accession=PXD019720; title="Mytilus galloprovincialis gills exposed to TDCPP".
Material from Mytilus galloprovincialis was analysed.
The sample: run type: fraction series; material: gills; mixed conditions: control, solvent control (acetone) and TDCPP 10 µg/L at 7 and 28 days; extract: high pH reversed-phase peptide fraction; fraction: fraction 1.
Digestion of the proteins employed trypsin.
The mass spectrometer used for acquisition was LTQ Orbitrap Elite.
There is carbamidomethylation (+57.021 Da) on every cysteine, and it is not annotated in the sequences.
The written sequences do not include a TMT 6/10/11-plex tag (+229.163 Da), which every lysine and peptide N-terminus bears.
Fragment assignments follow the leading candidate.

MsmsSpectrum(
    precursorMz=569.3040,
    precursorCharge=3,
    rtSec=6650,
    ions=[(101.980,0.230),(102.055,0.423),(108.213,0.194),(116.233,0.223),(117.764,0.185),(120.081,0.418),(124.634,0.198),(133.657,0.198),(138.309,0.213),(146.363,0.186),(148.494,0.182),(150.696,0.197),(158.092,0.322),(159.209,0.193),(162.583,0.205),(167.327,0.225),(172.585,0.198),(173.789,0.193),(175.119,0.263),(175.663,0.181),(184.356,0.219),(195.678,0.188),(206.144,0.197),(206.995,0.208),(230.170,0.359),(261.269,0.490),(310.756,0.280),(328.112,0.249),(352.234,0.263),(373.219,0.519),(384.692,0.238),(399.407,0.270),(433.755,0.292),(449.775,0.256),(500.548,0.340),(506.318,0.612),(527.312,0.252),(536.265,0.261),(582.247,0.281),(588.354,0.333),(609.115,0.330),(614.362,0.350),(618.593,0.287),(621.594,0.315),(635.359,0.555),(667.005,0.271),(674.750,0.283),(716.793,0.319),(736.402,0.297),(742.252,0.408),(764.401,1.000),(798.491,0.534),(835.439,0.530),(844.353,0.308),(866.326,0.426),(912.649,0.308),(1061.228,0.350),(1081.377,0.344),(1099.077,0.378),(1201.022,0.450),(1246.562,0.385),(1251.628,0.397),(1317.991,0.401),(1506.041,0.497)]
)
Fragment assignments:
175.119 → y(1) +R
373.219 → y(3) +PT
614.362 → y(5) +IQ
506.318 → b(2) +IY
635.359 → b(3) +E
764.401 → b(4) +E
835.439 → b(5) +A
158.092 → y(1)-NH3
736.402 → a(4)
102.055 → E immonium
230.170 → whole tag
Ranked matches:
- IYEEAEQIQPTR: near certain, 99%
Molecular formula: C72[13C]4H121N18[15N]O25; Precursor mass error: +0.9 ppm; Matched intensity: 26%; Species: Mytilus galloprovincialis; Measured neutral mass: 1704.890 Da